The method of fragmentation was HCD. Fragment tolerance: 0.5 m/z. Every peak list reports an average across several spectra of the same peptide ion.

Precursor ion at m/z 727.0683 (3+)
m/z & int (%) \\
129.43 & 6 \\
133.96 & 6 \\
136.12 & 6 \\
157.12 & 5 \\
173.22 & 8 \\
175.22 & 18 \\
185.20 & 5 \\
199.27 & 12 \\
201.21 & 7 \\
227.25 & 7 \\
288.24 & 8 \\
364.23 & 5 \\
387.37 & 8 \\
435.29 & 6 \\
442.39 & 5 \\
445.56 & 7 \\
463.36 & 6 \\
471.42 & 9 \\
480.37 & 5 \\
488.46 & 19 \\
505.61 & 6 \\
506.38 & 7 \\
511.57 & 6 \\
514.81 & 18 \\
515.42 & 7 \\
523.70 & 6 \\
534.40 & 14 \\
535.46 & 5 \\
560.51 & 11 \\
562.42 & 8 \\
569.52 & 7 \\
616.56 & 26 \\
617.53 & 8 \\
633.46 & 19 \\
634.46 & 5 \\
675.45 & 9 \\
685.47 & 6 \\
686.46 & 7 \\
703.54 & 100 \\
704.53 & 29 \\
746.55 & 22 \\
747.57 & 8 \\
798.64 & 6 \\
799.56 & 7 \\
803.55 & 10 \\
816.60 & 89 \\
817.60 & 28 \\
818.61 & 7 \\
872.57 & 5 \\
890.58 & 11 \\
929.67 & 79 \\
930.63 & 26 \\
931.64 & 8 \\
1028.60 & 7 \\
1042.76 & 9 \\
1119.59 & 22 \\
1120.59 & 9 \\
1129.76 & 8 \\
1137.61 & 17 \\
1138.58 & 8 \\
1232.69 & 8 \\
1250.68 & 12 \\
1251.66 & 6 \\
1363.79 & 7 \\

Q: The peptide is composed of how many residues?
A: It has 20 residues.

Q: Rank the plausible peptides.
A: APEHVVLGSC[Carbamidomethyl]SILISQTVLR
Confidence: 99%
Other candidates: none

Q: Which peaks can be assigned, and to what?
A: 703.54: y(6)+, 816.60: y(7)+, 929.67: y(8)+, 704.53: y(6)+ iso1, 817.60: y(7)+ iso1, 616.56: y(5)+, 930.63: y(8)+ iso1, 1119.59: b(11)-H2O+, 746.55: b(7)+, 633.46: b(6)+, 488.46: y(4)+, 175.22: y(1)+, 1137.61: b(11)+, 534.40: b(5)+, 1250.68: b(12)+, 560.51: b(11)-H2O++, 890.58: b(9)+, 803.55: b(8)+, 1120.59: b(11)-H2O+ iso1, 1042.76: y(9)+, 471.42: y(4)-NH3+, 1129.76: y(10)+, 1232.69: b(12)-H2O+, 387.37: y(3)+, 617.53: y(5)+ iso1, 288.24: y(2)+, 1138.58: b(11)+ iso1, 747.57: b(7)+ iso1, 1363.79: b(13)+, 506.38: a(5)+, 799.56: y(7)-NH3+, 569.52: b(11)++, 686.46: y(6)-NH3+, 435.29: b(4)+, 685.47: y(6)-H2O+, 798.64: y(7)-H2O+, 1251.66: b(12)+ iso1, 535.46: b(5)+ iso1, 634.46: b(6)+ iso1, 157.12: y(1)-H2O+, 872.57: b(9)-H2O+

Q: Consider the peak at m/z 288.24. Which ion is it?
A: Identity of m/z 288.24: y(2)+ - the last 2 residues (LR), charge 1+.